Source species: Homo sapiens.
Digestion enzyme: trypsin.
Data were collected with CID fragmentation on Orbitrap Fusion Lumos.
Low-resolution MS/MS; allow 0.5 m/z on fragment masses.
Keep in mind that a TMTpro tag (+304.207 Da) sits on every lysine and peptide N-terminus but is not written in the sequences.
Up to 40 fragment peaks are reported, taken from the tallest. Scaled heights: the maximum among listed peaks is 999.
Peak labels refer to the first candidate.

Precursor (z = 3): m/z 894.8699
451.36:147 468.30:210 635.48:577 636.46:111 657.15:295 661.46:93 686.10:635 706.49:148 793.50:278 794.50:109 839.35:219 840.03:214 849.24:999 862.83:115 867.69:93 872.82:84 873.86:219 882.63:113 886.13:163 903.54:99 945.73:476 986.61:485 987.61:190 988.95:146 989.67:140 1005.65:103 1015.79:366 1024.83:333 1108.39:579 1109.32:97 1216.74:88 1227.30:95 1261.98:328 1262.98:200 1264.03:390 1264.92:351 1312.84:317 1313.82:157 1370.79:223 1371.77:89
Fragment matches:
ion	m/z
y1	451.36
y3	635.48
y4	706.49
y5	793.50
y7	1005.65
y10	1312.84
y10++	657.15
y16++	1108.39
b1	468.30
b7	1370.79
b7++	686.10
b10++	839.35
b12++	945.73
b13++	988.95
b14++	1024.83
b14-H2O++	1015.79
y3 M+1	636.46
y10 M+1	1313.82
b7 M+1	1371.77
Candidate: YPTQSGKPPLLVSAPSK, 99%
Modified residues: only the fixed ones; Chemical formula: C105[13C]21H207N23[15N]6O33; Matched intensity: 54%; Bond coverage: 7 of 16; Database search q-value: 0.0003; Species: Homo sapiens; Measured neutral mass: 2681.588 Da